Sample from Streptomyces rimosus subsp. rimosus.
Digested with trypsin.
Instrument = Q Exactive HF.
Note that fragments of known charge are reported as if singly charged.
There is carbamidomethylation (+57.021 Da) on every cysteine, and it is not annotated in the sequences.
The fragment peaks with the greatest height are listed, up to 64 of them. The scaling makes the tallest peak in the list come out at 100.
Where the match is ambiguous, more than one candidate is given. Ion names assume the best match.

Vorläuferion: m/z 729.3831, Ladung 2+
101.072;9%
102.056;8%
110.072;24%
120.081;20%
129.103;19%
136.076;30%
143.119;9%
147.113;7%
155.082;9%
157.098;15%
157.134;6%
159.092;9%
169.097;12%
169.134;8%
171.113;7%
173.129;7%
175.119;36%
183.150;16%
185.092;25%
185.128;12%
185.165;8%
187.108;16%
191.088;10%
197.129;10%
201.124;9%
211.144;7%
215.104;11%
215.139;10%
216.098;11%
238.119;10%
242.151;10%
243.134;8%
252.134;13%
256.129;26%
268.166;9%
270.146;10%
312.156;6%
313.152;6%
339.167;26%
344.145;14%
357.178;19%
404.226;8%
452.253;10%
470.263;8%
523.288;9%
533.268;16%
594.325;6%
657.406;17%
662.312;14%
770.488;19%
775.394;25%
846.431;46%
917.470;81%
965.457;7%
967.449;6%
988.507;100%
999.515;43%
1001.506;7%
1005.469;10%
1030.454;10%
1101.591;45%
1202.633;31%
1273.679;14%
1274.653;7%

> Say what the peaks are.
175.119 -> y1 +R, 404.226 -> y4 +SAA, 533.268 -> y5 +E, 662.312 -> y6 +E, 775.394 -> y7 +L, 846.431 -> y8 +A, 917.470 -> y9 +A, 988.507 -> y10 +A, 1101.591 -> y11 +L, 1202.633 -> y12 +T, 1273.679 -> y13 +A, 185.092 -> b2 +SP, 256.129 -> b3 +A, 357.178 -> b4 +T, 470.263 -> b5 +L, 238.119 -> b3-H2O, 339.167 -> b4-H2O, 452.253 -> b5-H2O, 523.288 -> b6-H2O, 594.325 -> b7-H2O, 157.098 -> a2, 157.134 -> int. LA-CO, 169.097 -> int. PA, 185.128 -> int. LA, 197.129 -> int. TL-H2O, 215.139 -> int. TL, 243.134 -> int. LE, 252.134 -> int. PAT-H2O, 270.146 -> int. PAT, 102.056 -> imm. E

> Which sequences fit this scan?
SPATLAAALEESAAR
Estimated probability: 99%

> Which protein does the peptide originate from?
Regulatory protein AfsR (afsR4, A0ABY3YZ93), residues 454 to 468.

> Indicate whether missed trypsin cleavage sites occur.
None present.

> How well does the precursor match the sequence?
The expected m/z is 729.3834, making the error -0.4 ppm.

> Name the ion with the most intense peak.
Peak m/z 988.507 -> y10: the last 10 residues (AAALEESAAR), charge 1+.